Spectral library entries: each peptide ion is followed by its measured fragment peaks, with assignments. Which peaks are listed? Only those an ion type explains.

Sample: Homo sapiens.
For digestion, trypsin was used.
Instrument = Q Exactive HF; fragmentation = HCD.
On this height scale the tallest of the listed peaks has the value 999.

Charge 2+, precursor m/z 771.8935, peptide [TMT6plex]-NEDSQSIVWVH
x 156.077; rel 999; assignment y1
x 110.072; rel 615; assignment imm(H)
x 890.409; rel 506; assignment b6
x 159.092; rel 438; assignment imm(W)
x 872.398; rel 334; assignment b6-H2O
x 588.287; rel 280; assignment b3
x 230.170; rel 273; assignment whole tag
x 1003.493; rel 261; assignment b7
x 803.376; rel 190; assignment b5
x 1102.561; rel 187; assignment b8
x 985.483; rel 156; assignment b7-H2O
x 255.145; rel 145; assignment y2
x 975.498; rel 126; assignment a7
x 862.414; rel 112; assignment a6
x 675.319; rel 108; assignment b4
x 775.381; rel 61; assignment a5
x 473.258; rel 55; assignment b2
x 237.135; rel 53; assignment y2-H2O
x 286.155; rel 33; assignment VW internal
x 344.220; rel 31; assignment b1
x 441.225; rel 27; assignment y3
x 657.309; rel 25; assignment b4-H2O
x 258.160; rel 25; assignment VW-CO internal
x 1074.569; rel 22; assignment a8
Match confidence: 99%